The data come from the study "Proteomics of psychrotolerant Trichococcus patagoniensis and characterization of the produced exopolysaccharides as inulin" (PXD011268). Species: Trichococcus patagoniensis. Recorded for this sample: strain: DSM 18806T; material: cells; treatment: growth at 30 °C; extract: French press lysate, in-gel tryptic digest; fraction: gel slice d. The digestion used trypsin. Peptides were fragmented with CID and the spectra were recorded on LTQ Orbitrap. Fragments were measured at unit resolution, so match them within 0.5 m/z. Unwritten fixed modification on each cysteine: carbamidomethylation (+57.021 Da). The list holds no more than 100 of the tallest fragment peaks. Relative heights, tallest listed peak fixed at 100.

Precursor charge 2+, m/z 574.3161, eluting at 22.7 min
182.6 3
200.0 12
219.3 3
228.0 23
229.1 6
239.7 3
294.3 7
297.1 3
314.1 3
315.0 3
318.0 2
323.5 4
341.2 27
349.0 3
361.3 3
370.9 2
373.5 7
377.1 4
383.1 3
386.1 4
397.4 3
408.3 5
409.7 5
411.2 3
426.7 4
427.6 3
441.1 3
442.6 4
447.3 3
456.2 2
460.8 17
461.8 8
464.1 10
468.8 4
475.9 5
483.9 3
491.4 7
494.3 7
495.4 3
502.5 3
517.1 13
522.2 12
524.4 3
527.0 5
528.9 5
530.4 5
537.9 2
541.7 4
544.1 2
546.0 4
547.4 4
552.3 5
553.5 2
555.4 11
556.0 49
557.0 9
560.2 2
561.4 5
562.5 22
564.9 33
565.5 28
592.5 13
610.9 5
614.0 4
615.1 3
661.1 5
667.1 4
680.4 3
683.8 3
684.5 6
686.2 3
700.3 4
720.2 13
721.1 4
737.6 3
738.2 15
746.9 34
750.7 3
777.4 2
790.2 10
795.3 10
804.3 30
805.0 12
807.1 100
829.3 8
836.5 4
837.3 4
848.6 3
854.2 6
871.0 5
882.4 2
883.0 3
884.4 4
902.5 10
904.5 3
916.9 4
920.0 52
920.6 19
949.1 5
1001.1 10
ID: NLLSQQGIM(+15.99)K
ID confidence: 99%
Calculated monoisotopic mass: 1146.6067 Da | Error: +9.5 ppm | Intensity explained: 43% | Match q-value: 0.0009 | Order not shown by the fragments: G7-K10
Fragment ions: 807.1 y7, 920.0 y8, 556.0 b5, 564.9 precursor-H2O²⁺, 341.2 b3, 228.0 b2, 460.8 y8²⁺, 517.1 y9²⁺, 720.2 y6, 200.0 a2, 464.1 y4, 790.2 y7-NH3, 557.0 b5 13C, 721.1 y6 13C, 411.2 b4-NH3